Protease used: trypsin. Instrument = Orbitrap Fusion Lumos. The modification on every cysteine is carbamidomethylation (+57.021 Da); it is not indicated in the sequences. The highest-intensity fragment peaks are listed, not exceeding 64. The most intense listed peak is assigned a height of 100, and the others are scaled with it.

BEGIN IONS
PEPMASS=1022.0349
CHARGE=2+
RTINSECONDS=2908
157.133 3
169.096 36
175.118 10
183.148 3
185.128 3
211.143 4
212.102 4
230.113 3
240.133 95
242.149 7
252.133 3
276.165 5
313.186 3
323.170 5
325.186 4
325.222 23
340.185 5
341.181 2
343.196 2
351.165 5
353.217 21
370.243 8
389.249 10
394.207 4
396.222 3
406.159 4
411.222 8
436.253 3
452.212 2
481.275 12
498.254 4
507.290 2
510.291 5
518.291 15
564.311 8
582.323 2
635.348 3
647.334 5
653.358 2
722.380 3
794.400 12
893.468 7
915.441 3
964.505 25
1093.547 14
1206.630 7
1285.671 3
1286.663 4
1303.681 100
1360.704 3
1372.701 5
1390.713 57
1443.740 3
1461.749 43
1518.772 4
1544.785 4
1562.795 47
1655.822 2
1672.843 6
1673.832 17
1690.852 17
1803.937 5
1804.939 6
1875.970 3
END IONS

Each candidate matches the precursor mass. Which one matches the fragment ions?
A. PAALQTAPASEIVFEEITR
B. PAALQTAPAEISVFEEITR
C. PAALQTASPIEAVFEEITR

The answer is C. Matched b and y ions by option: 18 for A, 18 for B and 22 for C.

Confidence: 0.99
Identified fragments:
int. AL-CO: 157.133
b2: 169.096
y1: 175.118
int. PI-CO: 183.148
int. AL: 185.128
int. PI: 211.143
int. QT-H2O: 212.102
int. QT: 230.113
b3: 240.133
int. LQ: 242.149
y2: 276.165
int. ALQ: 313.186
int. LQT-H2O: 325.186
a4: 325.222
int. PIE: 340.185
int. LQT: 343.196
b4: 353.217
y3: 389.249
int. FEE: 406.159
int. PIEA: 411.222
b5: 481.275
int. PIEAV: 510.291
y4: 518.291
b6-H2O: 564.311
b6: 582.323
b7-H2O: 635.348
y5: 647.334
b7: 653.358
b8-H2O: 722.380
y6: 794.400
y7: 893.468
y8: 964.505
y9: 1093.547
y10: 1206.630
y11-H2O: 1285.671
y11-NH3: 1286.663
y11: 1303.681
y12-H2O: 1372.701
y12: 1390.713
y13-H2O: 1443.740
y13: 1461.749
y14-H2O: 1544.785
y14: 1562.795
y15-H2O: 1672.843
y15-NH3: 1673.832
y15: 1690.852
y16: 1803.937
y16 isotope: 1804.939